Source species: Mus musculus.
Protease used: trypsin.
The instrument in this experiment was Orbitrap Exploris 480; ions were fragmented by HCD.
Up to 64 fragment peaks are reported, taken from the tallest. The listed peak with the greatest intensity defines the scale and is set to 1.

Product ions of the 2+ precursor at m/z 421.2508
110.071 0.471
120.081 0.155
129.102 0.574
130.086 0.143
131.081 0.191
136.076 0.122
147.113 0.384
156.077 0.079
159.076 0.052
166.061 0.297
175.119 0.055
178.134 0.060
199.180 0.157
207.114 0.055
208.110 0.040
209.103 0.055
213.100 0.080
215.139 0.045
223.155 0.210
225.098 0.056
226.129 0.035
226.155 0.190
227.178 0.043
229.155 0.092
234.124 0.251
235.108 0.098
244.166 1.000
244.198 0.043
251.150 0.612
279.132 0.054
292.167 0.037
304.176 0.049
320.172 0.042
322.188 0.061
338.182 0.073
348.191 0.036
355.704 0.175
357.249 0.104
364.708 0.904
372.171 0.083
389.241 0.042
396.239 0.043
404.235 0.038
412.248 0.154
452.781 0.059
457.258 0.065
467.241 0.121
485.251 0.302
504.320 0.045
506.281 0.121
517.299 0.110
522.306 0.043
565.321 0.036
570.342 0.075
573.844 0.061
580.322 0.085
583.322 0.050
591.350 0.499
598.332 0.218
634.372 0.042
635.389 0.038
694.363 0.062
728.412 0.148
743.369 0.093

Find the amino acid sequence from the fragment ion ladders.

With a charge of 2+, the precursor at m/z 421.2508 amounts to 840.487 Da as a neutral molecule.

y series, read from the C-terminus, starting from water plus a proton (19.018):
y1 147.113: +128.095 = K
y2 244.166: +97.053 = P
y3 357.249: +113.083 = L/I
y4 504.320: +147.071 = F
y5 591.350: +87.030 = S
y6 728.412: +137.062 = H
Interval from the last y ion to the full peptide (MH+): 113.08 = L/I

b series, reading in from the N-terminus, initial value a proton (1.007):
b2 251.150: +250.143 = perhaps H + L/I (order unknown)
b3 338.182: +87.032 = S
b4 485.251: +147.069 = F
b5 598.332: +113.081 = L/I
Whole peptide (MH+, less water) minus the last b ion: 225.15 = perhaps K + P (order unknown)

LHSFLPK, calculated mass 840.486 Da, is the peptide that was matched. Note that the steps do not separate L from I.

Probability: 99%
Fragment matches:
- imm. H, 110.071
- imm. F, 120.081
- y1-18, 129.102
- y1-17, 130.086
- y1, 147.113
- int. SF-28, 207.114
- a2, 223.155
- int. HS, 225.098
- y2-18, 226.155
- b4-18(2+), 234.124
- int. SF, 235.108
- y2, 244.166
- b2, 251.150
- b3-18, 320.172
- b3, 338.182
- int. SFL, 348.191
- y6-18(2+), 355.704
- y3, 357.249
- y6(2+), 364.708
- parent-18(2+), 412.248
- a4, 457.258
- b4-18, 467.241
- b4, 485.251
- y4, 504.320
- a5, 570.342
- b5-18, 580.322
- y5, 591.350
- b5, 598.332
- y6, 728.412